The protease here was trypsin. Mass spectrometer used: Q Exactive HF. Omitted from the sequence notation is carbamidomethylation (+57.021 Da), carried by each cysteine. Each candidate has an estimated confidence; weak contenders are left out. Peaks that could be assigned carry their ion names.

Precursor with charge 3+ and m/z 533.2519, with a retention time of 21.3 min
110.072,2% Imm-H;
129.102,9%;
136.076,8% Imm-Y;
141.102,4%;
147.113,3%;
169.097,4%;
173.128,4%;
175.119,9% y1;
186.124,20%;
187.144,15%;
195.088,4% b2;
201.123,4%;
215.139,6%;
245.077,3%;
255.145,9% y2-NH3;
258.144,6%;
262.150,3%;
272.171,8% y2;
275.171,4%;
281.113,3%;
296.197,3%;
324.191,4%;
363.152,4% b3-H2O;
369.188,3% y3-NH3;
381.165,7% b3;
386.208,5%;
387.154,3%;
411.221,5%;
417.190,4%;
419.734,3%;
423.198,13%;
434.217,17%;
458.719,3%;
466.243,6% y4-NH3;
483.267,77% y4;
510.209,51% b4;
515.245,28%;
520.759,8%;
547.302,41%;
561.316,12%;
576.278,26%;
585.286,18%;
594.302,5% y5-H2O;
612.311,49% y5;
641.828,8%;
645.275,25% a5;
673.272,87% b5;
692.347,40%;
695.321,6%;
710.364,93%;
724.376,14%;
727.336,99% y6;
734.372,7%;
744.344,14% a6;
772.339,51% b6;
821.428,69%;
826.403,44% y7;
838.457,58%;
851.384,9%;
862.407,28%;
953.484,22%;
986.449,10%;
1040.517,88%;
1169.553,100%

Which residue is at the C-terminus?
Arginine, R.

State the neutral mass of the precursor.
1596.734 Da [(m/z − 1.00728) × 3].

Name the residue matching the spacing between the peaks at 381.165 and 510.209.
Measured gap 129.044 versus residue mass 129.043: a match to glutamate (E).

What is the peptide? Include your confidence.
  HGWEYVVDEPNPR: 99%